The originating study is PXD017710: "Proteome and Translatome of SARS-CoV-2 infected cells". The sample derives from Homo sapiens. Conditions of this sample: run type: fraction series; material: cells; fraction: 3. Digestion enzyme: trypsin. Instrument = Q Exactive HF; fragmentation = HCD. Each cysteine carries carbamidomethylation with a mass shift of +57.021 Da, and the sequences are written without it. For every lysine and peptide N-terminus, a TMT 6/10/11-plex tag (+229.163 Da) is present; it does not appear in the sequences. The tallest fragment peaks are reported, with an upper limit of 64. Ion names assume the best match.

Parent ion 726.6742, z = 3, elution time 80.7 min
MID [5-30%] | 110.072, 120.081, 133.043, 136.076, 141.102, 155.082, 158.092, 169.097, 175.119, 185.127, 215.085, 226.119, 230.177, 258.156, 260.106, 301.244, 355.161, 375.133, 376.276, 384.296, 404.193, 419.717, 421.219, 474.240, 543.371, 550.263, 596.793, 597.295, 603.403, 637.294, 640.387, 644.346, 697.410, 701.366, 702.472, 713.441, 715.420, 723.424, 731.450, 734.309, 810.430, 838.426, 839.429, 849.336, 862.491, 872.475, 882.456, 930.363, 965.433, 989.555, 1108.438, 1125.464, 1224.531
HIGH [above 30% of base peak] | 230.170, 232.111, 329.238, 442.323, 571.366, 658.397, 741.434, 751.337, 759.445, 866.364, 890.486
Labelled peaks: [(175.119, "y1"), (930.363, "y7"), (329.238, "b1"), (442.323, "b2"), (571.366, "b3"), (658.397, "b4"), (759.445, "b5"), (890.486, "b6"), (989.555, "b7"), (158.092, "y1-NH3"), (258.156, "y2-CH4SO"), (421.219, "y3-CH4SO"), (550.263, "y4-CH4SO"), (637.294, "y5-CH4SO"), (751.337, "y6-CH4SO"), (866.364, "y7-CH4SO"), (965.433, "y8-CH4SO"), (1125.464, "y9-CH4SO"), (1224.531, "y10-CH4SO"), (640.387, "b4-H2O"), (741.434, "b5-H2O"), (872.475, "b6-H2O"), (301.244, "a1"), (543.371, "a3"), (731.450, "a5"), (862.491, "a6"), (232.111, "int. VC-CO"), (260.106, "int. VC"), (375.133, "int. CVD"), (133.043, "Imm-C(cam)"), (136.076, "Imm-Y"), (230.170, "intact tag")]
Top candidate: VLESTMVCVDNSEYM(ox)R
Reliability: 99%
Modified residues: oxidation on M15; Calculated mass: 2177.0006 Da; Mass error: +0.1 ppm; Source protein: 26S proteasome non-ATPase regulatory subunit 4 (PSMD4, P55036); Residues: 2-17; Measured neutral mass: 2177.001 Da; Order not shown by the fragments: C8-V9, D10-M15